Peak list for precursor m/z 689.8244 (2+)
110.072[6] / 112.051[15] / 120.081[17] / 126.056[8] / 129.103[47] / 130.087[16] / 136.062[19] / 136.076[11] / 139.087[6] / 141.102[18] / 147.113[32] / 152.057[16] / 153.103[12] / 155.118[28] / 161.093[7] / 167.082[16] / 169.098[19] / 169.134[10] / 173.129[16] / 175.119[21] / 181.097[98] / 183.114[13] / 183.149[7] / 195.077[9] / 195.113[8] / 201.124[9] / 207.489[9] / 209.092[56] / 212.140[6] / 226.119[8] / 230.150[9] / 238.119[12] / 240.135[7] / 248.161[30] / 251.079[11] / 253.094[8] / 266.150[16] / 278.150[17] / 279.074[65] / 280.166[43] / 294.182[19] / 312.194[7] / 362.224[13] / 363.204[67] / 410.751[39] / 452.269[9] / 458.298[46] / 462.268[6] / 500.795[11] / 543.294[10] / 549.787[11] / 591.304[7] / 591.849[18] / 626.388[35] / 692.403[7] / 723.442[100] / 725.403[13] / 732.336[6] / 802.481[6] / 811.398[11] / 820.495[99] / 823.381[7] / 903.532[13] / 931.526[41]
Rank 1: S[+79.9663]LPT[+79.9663]PPPAPLTK, 0.99
Precursor mass error: -0.3 ppm; Share of listed intensity explained: 50%; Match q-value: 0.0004; Protein: GTP binding protein (bud4, U9W4W6); Position in protein: 377-388; Measured neutral mass: 1377.634 Da; Order not shown by the fragments: S1-L2, P3-T4, P7-A8, P9-L10
Interpreted peaks:
110.072[6] (?) / 112.051[15] (?) / 120.081[17] (?) / 126.056[8] (?) / 129.103[47] (y1-H2O) / 130.087[16] (y1-NH3) / 136.062[19] (?) / 136.076[11] (?) / 139.087[6] (?) / 141.102[18] (?) / 147.113[32] (y1) / 152.057[16] (?) / 153.103[12] (?) / 155.118[28] (?) / 161.093[7] (?) / 167.082[16] (?) / 169.098[19] (?) / 169.134[10] (?) / 173.129[16] (?) / 175.119[21] (?) / 181.097[98] (?) / 183.114[13] (b2-H3PO4) / 183.149[7] (?) / 195.077[9] (?) / 195.113[8] (?) / 201.124[9] (?) / 207.489[9] (?) / 209.092[56] (?) / 212.140[6] (?) / 226.119[8] (?) / 230.150[9] (y2-H2O) / 238.119[12] (?) / 240.135[7] (?) / 248.161[30] (y2) / 251.079[11] (?) / 253.094[8] (a2) / 266.150[16] (internal-PPA) / 278.150[17] (?) / 279.074[65] (?) / 280.166[43] (b3-H3PO4) / 294.182[19] (internal-PLT-H2O) / 312.194[7] (internal-PLT) / 362.224[13] (y7(2+)) / 363.204[67] (internal-PPPA) / 410.751[39] (y8(2+)) / 452.269[9] (y9-H3PO4(2+)) / 458.298[46] (y4) / 462.268[6] (?) / 500.795[11] (y10-H3PO4(2+)) / 543.294[10] (?) / 549.787[11] (y10(2+)) / 591.304[7] (?) / 591.849[18] (?) / 626.388[35] (y6) / 692.403[7] (?) / 723.442[100] (y7) / 725.403[13] (?) / 732.336[6] (?) / 802.481[6] (y8-H2O) / 811.398[11] (?) / 820.495[99] (y8) / 823.381[7] (b8-H3PO4) / 903.532[13] (y9-H3PO4) / 931.526[41] (?)

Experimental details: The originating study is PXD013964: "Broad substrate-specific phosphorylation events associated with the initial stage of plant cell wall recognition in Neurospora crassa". Sample organism: Neurospora crassa. Protease for the digest: trypsin. Mass spectrometer: Q Exactive.